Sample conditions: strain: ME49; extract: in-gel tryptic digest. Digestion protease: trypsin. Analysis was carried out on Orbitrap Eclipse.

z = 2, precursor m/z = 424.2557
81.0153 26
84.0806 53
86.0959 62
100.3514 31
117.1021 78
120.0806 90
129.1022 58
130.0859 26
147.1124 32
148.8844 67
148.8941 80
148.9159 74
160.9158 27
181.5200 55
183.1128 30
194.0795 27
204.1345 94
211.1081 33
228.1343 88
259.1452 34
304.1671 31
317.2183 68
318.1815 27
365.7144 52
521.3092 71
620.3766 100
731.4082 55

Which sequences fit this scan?
VQVGFLGK (0.99)

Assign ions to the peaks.
147.1124 y1; 204.1345 y2; 317.2183 y3; 521.3092 y5; 620.3766 y6; 228.1343 b2; 129.1022 y1-18; 130.0859 y1-17; 731.4082 y7-17; 211.1081 b2-17; 304.1671 int. VGF; 318.1815 int. GFL; 84.0806 imm. K-17; 86.0959 imm. L/I; 120.0806 imm. F

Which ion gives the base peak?
m/z 620.3766 represents y6, namely the last 6 residues (VGFLGK), charge 1+.